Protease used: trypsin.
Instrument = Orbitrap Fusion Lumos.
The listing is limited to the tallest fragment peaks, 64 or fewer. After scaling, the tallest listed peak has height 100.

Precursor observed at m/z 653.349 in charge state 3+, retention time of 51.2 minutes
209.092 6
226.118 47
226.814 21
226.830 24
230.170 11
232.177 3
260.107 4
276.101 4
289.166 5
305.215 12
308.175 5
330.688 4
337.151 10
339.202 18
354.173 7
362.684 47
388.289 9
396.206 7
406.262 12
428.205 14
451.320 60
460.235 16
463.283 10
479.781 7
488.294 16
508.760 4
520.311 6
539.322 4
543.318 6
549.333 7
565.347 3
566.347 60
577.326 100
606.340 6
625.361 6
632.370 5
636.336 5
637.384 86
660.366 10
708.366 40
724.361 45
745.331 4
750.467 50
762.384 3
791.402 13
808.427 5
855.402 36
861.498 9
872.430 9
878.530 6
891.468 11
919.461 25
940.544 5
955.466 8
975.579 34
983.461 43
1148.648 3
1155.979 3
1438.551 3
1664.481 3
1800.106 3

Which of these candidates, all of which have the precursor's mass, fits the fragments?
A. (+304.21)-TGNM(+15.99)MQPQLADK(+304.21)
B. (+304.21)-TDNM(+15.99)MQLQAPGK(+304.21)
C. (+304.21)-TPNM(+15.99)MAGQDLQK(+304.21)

Selected: A, (+304.21)-TGNM(+15.99)MQPQLADK(+304.21). Matching the b and y ions to the spectrum gives 13 for A, 2 for B and 2 for C.

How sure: fairly high, 95%
Alternative assignments: (+304.21)-TGNMM(+15.99)QPQLADK(+304.21) | very low, 5%
Fragment ions (best match): 226.12 int QP, 260.11 int MQ, 305.22 whole tag, 339.20 int PQL, 406.26 b1, 451.32 y1, 463.28 b2, 479.78 y6-NH3++, 488.29 y6++, 543.32 y7-H2O++, 549.33 a3, 566.35 y2, 577.33 b3, 637.38 y3, 660.37 b4-CH4SO, 724.36 b4, 750.47 y4, 791.40 b5-CH4SO, 855.40 b5, 861.50 y5-NH3, 878.53 y5, 919.46 b6-CH4SO, 955.47 a6, 975.58 y6, 983.46 b6